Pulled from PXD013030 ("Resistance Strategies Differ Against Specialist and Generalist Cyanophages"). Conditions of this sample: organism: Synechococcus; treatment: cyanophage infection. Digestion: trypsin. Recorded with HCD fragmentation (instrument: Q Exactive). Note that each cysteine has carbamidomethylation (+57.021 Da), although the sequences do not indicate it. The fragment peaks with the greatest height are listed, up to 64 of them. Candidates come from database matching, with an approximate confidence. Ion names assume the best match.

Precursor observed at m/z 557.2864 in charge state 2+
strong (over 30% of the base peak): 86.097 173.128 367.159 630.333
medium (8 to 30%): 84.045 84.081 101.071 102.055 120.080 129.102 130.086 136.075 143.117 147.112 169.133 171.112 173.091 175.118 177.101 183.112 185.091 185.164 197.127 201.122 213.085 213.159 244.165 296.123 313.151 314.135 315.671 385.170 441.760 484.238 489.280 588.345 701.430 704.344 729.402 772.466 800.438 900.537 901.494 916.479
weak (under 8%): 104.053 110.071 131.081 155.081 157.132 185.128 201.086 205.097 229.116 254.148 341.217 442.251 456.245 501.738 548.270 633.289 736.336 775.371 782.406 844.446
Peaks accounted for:
mz,ion
175.118,y1+
630.333,y5+
315.671,y5++
729.402,y6+
800.438,y7+
213.085,b2+
314.135,b3+
385.170,b4+
484.238,b5+
296.123,b3-H2O+
367.159,b4-H2O+
185.091,a2+
456.245,a5+
Interpretation: DPTAVPWTAR
Certainty: 99%
Calculated mass: 1112.5615 Da; Precursor error: -2.9 ppm; Cleavages seen: 5 of 9; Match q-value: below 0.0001; Precursor neutral mass: 1112.558 Da; Order taken from the database: D1-P2, P6-A9